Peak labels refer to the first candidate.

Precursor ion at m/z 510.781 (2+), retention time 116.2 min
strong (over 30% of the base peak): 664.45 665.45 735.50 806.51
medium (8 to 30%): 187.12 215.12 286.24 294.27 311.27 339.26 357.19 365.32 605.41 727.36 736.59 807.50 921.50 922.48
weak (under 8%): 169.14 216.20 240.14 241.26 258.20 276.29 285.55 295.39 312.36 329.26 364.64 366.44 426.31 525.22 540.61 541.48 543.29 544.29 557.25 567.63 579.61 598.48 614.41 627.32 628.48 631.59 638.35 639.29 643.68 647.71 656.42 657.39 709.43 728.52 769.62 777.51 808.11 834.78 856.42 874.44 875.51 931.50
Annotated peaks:
- y2+, 294.27
- y3+, 365.32
- y5+, 664.45
- y6+, 735.50
- y7+, 806.51
- y8+, 921.50
- b2+, 215.12
- b3+, 286.24
- b4+, 357.19
- b5+, 543.29
- b6+, 656.42
- b7+, 727.36
- b8+, 874.44
- y2-H2O+, 276.29
- b4-H2O+, 339.26
- b5-H2O+, 525.22
- b6-H2O+, 638.35
- b8-H2O+, 856.42
- a2+, 187.12
- a3+, 258.20
- a4+, 329.26
- a6+, 628.48
- y3+ isotope, 366.44
- b5+ isotope, 544.29
- b6-H2O+ isotope, 639.29
- b6+ isotope, 657.39
- y5+ isotope, 665.45
- b7+ isotope, 728.52
- y6+ isotope, 736.59
- y7+ isotope, 807.50
- b8+ isotope, 875.51
- y8+ isotope, 922.48
Suggested sequence: VDAAWLAFK
Estimated confidence: almost certain
Molecular formula: C50H73N11O12
Calculated mass: 1019.5440 Da
Bond coverage: 8 of 8
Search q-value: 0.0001
From protein: Mcp protein (mcp, Q6MPC5)
Position in protein: 118-126
Observed mass: 1019.547 Da
Residues whose order the peaks leave open: none

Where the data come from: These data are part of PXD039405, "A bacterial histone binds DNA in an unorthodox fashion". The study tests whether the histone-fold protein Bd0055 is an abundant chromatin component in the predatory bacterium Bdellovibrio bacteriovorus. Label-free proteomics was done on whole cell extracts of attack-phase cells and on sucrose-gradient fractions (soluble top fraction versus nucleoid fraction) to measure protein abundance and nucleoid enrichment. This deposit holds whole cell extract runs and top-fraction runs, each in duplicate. Conditions of this sample: organism: Bdellovibrio bacteriovorus; material: cells; extract: sucrose gradient top fraction (soluble cytosolic proteins); method: LTQ Orbitrap Velos, CID, 120 min stepped gradient. Digest: trypsin. Ions fragmented via CID. MS2 resolution: low (0.5 m/z tolerance).